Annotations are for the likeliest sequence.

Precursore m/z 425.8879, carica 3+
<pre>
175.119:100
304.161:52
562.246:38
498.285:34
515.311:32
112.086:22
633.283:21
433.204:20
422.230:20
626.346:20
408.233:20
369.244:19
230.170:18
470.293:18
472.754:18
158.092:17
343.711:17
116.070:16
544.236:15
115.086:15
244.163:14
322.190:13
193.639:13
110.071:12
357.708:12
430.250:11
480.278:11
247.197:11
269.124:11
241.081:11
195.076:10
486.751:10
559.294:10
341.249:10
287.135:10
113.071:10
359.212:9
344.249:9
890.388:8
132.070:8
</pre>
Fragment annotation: y1 (175.119), y2 (304.161), y3 (433.204), y4 (562.246), y5 (633.283), y7 (890.388), b1^2 (193.639), b2 (515.311), b3^2 (322.190), b4^2 (357.708), b5^2 (422.230), b6^2 (486.751), y1-17 (158.092), y2-17 (287.135), y4-18 (544.236), b2-17 (498.285), b3-17 (626.346), immonium R-17 (112.086), intact tag (230.170)
Leading candidate: [+229.1629]-REQAEEER
Confidence in the match: 99%
Alternatives: none found
Modified residues: a TMT 6/10/11-plex tag on the N-terminus
Elemental formula: C48[13C]4H87N16[15N]O20
Calculated monoisotopic mass: 1274.6418 Da
Mass error: +0.1 ppm
Protein match: ATPase inhibitor, mitochondrial (ATP5IF1, Q9UII2)
Residues: 50-57
Taxon: Homo sapiens
Neutral mass: 1274.642 Da

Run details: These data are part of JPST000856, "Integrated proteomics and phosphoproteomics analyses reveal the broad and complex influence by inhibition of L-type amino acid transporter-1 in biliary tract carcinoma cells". Organism: Homo sapiens. Sample conditions: strain: KKU-213; material: biliary tract cancer cells; extract: whole proteome. Digestion of the proteins employed trypsin. Instrument | Q Exactive.